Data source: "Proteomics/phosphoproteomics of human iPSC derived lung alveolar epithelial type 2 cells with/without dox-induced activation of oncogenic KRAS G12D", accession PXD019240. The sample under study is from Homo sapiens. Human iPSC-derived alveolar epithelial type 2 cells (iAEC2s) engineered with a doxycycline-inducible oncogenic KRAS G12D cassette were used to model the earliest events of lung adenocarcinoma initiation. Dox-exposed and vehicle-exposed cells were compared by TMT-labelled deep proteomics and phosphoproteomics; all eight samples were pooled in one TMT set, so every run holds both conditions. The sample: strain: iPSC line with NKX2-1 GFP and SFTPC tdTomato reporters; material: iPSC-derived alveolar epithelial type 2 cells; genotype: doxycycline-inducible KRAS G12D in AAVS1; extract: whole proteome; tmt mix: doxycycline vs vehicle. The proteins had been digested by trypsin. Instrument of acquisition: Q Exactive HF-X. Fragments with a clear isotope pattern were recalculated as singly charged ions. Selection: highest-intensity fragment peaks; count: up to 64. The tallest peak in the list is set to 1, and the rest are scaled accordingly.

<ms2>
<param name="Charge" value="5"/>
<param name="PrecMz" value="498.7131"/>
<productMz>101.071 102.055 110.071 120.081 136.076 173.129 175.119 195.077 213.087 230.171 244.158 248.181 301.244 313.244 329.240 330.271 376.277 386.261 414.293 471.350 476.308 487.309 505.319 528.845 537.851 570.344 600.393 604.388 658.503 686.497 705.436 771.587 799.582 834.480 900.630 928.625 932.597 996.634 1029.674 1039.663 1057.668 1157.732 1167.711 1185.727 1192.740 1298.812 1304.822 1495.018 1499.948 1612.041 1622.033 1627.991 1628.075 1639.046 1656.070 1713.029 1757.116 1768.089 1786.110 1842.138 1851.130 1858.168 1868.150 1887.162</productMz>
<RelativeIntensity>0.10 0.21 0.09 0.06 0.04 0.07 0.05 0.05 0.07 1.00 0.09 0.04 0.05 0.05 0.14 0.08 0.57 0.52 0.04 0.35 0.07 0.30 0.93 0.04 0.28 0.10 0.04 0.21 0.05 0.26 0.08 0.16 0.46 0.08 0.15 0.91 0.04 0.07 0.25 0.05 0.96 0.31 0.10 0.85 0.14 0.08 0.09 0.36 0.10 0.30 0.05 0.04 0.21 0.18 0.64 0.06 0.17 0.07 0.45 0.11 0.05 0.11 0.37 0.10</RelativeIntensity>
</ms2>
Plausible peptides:
1. [TMT6plex]-VK[TMT6plex]LEEQLK[TMT6plex]ETVEK[TMT6plex] (prob. 0.99)
Modified residues: a TMT 6/10/11-plex tag on the N-terminus, a TMT 6/10/11-plex tag on K2, a TMT 6/10/11-plex tag on K8 and a TMT 6/10/11-plex tag on K13
Chemical formula: C101[13C]16H201N21[15N]4O32
Monoisotopic mass: 2488.5288 Da
Error: +0.1 ppm
Intensity explained: 73%
Cleavages seen: 12 of 12
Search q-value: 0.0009
Protein match: GrpE protein homolog 1, mitochondrial (GRPEL1, Q9HAV7)
Protein positions: 65-77
Organism: Homo sapiens
Peak identities: [(230.171, "intact tag"), (1057.668, "b5"), (505.319, "y2"), (928.625, "b4"), (1185.727, "b6"), (1656.070, "b8"), (376.277, "y1"), (799.582, "b3"), (1868.150, "b10-18"), (471.350, "internal K[TMT6plex]L"), (1157.732, "a6"), (487.309, "y2-18"), (686.497, "b2"), (1029.674, "a5"), (1628.075, "a8"), (102.055, "imm. E"), (604.388, "y3"), (1639.046, "b8-17"), (771.587, "a3"), (900.630, "a4"), (329.240, "b1"), (1167.711, "b6-18"), (101.071, "imm. Q"), (1304.822, "y7"), (244.158, "y2-18(2+)"), (1298.812, "b7"), (705.436, "y4"), (834.480, "y5"), (1768.089, "b9-17"), (301.244, "a1"), (658.503, "a2"), (1039.663, "b5-18"), (600.393, "internal K[TMT6plex]LE")]